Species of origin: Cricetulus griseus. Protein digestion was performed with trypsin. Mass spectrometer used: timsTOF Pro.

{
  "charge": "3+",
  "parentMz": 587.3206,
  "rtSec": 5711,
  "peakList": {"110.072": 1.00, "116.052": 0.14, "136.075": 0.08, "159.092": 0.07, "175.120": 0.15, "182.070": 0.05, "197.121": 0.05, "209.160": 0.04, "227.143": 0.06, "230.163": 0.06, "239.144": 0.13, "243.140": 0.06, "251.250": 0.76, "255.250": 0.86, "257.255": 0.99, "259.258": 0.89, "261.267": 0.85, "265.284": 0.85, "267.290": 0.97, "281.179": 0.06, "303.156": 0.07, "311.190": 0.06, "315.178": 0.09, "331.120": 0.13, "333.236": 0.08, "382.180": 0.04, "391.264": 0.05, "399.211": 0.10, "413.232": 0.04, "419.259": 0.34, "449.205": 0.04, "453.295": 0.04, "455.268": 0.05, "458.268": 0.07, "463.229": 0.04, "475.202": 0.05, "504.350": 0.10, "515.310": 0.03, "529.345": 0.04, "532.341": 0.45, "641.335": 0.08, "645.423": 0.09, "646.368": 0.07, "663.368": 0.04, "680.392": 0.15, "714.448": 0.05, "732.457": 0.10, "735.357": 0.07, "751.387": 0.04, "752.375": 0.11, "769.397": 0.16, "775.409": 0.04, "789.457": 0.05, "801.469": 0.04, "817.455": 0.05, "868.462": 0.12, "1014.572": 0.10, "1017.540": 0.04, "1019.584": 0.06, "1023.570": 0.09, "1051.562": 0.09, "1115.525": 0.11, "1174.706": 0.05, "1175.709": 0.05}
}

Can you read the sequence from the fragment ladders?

Precursor record: m/z 587.3206 | charge 3+ | neutral mass 1758.940 Da.

y fragments, read from the C-terminus, starting with one water and one proton (19.018):
y1 175.120: +156.102 = R
y3 399.211: +224.091 = a gap, perhaps H + S
y5 641.335: +242.124 = a gap, perhaps E + L/I
y6 769.397: +128.062 = Q
y7 868.462: +99.065 = V
y9 1115.525: +247.063 = a gap, perhaps C(+57.02) + S
Remainder from the last y ion to MH+: 644.42 = an unresolved gap

b-ion series, N-terminus onward, starting at 1.007 (a proton):
b1 419.259: +418.252 = N with the terminal +304.21
b2 532.341: +113.082 = L/I
b3 645.423: +113.082 = L/I
b4 732.457: +87.034 = S

b 732.457 plus y 868.462 differs from the neutral mass plus two protons by 160.04 = C(+57.02)

So far the sequence reads [TMTpro]-NLLSC[Carbamidomethyl]VQ[242.124 Da][224.091 Da]R, with masses in place of the unread parts. Mass does not tell L from I, so L stands for either.

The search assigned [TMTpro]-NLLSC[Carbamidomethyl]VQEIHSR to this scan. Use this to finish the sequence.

EI weighs 242.127, for the gap of 242.124.
HS weighs 224.091, for the gap of 224.091.
Total: 1758.937 Da calculated, 1758.940 Da from the precursor.

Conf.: almost certain, 99%
Assignments: immonium H 110.072, b(2) 532.341, b(1) 419.259, y(6) 769.397, y(1) 175.120, y(7) 868.462, y(9) 1115.525, y(6)-17 752.375, y(3) 399.211, b(4) 732.457, a(2) 504.350, b(3) 645.423, y(5) 641.335, b(4)-18 714.448, a(1) 391.264, y(3)-17 382.180, y(6)-18 751.387, b(2)-17 515.310